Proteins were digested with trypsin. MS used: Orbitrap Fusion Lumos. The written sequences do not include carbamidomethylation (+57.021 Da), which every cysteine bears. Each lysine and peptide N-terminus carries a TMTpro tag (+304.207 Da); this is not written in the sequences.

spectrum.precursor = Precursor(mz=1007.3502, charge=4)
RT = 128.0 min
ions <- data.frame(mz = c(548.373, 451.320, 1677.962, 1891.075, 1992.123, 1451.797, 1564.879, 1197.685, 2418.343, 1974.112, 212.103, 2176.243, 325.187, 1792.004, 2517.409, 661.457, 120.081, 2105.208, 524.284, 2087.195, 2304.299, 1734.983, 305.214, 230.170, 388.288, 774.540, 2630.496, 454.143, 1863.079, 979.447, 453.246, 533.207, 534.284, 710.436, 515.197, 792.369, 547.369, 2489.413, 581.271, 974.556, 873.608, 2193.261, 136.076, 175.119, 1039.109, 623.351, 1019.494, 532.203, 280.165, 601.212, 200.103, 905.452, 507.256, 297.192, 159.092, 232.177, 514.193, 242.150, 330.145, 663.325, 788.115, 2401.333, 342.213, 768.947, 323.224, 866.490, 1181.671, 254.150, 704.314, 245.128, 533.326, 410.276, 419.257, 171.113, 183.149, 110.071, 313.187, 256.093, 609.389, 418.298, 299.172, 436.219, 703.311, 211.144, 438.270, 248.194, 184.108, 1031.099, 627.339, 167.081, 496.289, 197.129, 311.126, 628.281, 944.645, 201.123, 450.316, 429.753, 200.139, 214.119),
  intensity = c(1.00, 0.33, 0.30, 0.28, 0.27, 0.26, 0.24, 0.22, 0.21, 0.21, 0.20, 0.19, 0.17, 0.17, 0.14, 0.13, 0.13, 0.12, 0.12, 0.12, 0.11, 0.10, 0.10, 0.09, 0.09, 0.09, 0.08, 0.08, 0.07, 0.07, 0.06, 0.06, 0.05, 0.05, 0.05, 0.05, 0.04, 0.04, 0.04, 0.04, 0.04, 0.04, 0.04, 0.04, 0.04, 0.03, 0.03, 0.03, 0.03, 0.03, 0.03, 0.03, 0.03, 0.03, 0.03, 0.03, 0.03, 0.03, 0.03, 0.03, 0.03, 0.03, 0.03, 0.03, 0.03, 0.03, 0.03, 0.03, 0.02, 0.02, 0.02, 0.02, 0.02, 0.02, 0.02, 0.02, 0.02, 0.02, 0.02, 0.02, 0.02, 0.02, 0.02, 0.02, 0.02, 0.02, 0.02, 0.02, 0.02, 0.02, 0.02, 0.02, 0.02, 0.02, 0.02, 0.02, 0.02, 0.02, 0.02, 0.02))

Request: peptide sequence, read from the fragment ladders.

From precursor m/z 1007.3502 and charge 4+, the neutral mass comes to 4025.372 Da.

The y ions, taken from the C-terminus, build up from water plus a proton (19.018):
y1 451.320: +432.302 = K(+304.21)
y2 548.373: +97.053 = P
y3 661.457: +113.084 = L/I
y4 774.540: +113.083 = L/I
y5 873.608: +99.068 = V
y6 944.645: +71.037 = A
From the final y ion to the full peptide (MH+): 3081.73 = a stretch of undetermined residues

b series, N-terminal residue first, counted from a proton (1.007):
b1 419.257: +418.250 = N with the terminal +304.21
b2 534.284: +115.027 = D
b3 663.325: +129.041 = E
b4 792.369: +129.044 = E
b5 905.452: +113.083 = L/I
b6 1019.494: +114.042 = N
b7 1451.797: +432.303 = K(+304.21)
b8 1564.879: +113.082 = L/I
b9 1677.962: +113.083 = L/I
b10 1734.983: +57.021 = G
b11 1792.004: +57.021 = G
b12 1891.075: +99.071 = V
b13 1992.123: +101.048 = T
b14 2105.208: +113.085 = L/I
b15 2176.243: +71.035 = A
b16 2304.299: +128.056 = Q
b? 2418.343: +114.044 = a mass that would fit N, or G + G
b? 2517.409: +99.066 = V
b? 2630.496: +113.087 = L/I

Given the precursor mass, the b ion at 2630.496 and the y ion at 944.645 break bonds that are 452.25 apart: a stretch of undetermined residues

Together the steps give NDEELNKLLGGVTLAQ[gap 114.044]VL[gap 452.25]AVLLPK, with each open stretch written as its mass. L stands for leucine or isoleucine, which have the same mass.

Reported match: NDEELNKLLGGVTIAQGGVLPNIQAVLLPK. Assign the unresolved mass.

Gap 114.044 -> GG (114.043)
Gap 452.25 -> PNIQ (452.238)
The peptide's calculated mass is 4025.371 Da.

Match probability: 0.99
Labelled peaks: 171.113: int LG, 183.149: int LP-CO, 184.108: int PN-CO, 200.103: int AQ, 201.123: int VT, 211.144: int LP, 212.103: int PN, 214.119: int GGV, 242.150: int IQ, 299.172: int QAV, 305.214: whole tag, 313.187: int IAQ, 325.187: int LPN, 419.257: b1, 438.270: int LPNI, 451.320: y1, 453.246: int PNIQ, 524.284: int PNIQA, 534.284: b2, 548.373: y2, 623.351: int PNIQAV, 661.457: y3, 663.325: b3, 774.540: y4, 792.369: b4, 873.608: y5, 905.452: b5, 944.645: y6, 1019.494: b6, 1451.797: b7, 1564.879: b8, 1677.962: b9, 1734.983: b10, 1792.004: b11, 1863.079: a12, 1891.075: b12, 1974.112: b13-H2O, 1992.123: b13, 2087.195: b14-H2O, 2105.208: b14, 2176.243: b15, 2304.299: b16, 2401.333: b18-NH3, 2418.343: b18, 2489.413: a19, 2517.409: b19, 2630.496: b20